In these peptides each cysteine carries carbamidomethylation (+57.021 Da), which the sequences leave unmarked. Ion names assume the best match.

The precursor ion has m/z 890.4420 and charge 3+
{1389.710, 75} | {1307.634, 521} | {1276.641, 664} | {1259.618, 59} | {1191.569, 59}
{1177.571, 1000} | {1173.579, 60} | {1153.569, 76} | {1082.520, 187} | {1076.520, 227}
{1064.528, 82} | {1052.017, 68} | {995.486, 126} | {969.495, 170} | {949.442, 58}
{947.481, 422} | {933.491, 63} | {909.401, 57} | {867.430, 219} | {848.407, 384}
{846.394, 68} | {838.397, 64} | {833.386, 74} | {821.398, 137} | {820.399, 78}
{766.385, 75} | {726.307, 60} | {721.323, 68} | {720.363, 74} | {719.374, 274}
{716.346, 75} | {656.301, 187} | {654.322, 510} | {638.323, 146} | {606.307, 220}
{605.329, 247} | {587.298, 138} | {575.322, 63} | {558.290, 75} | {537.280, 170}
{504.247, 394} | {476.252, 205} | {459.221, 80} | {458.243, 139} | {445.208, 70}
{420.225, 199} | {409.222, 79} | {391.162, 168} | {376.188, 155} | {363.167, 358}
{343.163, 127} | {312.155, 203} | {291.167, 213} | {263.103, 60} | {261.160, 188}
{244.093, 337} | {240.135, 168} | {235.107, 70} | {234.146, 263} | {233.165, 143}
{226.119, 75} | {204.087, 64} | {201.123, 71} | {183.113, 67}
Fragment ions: 1307.63 is y13, 654.32 is y13(2+), 363.17 is internal GASF, 867.43 is y8, 1082.52 is y10, 656.30 is b6, 969.50 is b9, 537.28 is y5, 638.32 is y6, 995.49 is y9, 1064.53 is y10-H2O, 459.22 is internal QTQT, 409.22 is y3, 1153.57 is y11, 226.12 is internal PGA, 766.39 is y7, 445.21 is internal SQTQ, 838.40 is b8-H2O, 726.31 is b7-NH3
Assignment: DGQQNISLLYTEPGASQTQTGASFR, probability 0.90
Chemical formula: C113H177N33O42
Theoretical neutral mass: 2668.2729 Da
Mass error: +11.7 ppm
Explained intensity: 29%
From protein: Collagen alpha-1(XVIII) chain (Col18a1, P39061)
Protein positions: 581-605
Species: Mus musculus
Order not shown by the fragments: D1-I6, S7-L9, Y10-E12, P13-G14, G21-A22, S23-R25

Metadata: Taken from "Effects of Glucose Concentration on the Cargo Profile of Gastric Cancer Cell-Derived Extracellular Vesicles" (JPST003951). Taxonomy: Mus musculus. Sample details: strain: GAN-KP gastric cancer cells; material: extracellular vesicles from conditioned medium. The protein sample was treated with trypsin for digestion. Note that the instrument was Q Exactive.